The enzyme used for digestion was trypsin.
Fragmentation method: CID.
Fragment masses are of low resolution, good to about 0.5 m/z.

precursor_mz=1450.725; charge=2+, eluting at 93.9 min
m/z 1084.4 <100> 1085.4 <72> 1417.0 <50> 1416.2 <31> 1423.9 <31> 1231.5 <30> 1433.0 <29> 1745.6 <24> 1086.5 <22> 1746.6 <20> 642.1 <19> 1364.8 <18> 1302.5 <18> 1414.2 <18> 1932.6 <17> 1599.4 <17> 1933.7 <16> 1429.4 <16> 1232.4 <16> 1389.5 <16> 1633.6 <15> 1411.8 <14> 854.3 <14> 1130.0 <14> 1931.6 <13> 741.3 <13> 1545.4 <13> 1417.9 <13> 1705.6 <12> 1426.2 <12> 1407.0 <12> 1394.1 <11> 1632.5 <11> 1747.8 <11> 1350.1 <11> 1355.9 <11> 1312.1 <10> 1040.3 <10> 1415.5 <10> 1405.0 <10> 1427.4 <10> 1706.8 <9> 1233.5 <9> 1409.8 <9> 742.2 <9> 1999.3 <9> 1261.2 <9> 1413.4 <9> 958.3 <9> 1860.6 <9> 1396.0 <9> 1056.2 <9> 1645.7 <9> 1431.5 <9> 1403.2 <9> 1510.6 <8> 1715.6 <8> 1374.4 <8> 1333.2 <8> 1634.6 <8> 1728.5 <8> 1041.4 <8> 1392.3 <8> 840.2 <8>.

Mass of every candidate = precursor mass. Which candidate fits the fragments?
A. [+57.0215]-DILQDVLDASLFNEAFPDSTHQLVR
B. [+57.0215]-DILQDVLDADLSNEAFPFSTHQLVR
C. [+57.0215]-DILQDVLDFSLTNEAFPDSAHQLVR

B, that is, [+57.0215]-DILQDVLDADLSNEAFPFSTHQLVR.

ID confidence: fairly confident, 85%
Interpreted peaks: 840.2 y7; 1084.4 y9; 1231.5 y10; 1302.5 y11; 1431.5 y12; 1632.5 y14; 1745.6 y15; 1931.6 y17; 1130.0 y20 2+; 1364.8 y24 2+; 642.1 b5; 741.3 b6; 854.3 b7; 1040.3 b9; 1041.4 b9 13C; 1085.4 y9 13C; 1232.4 y10 13C; 1746.6 y15 13C; 1932.6 y17 13C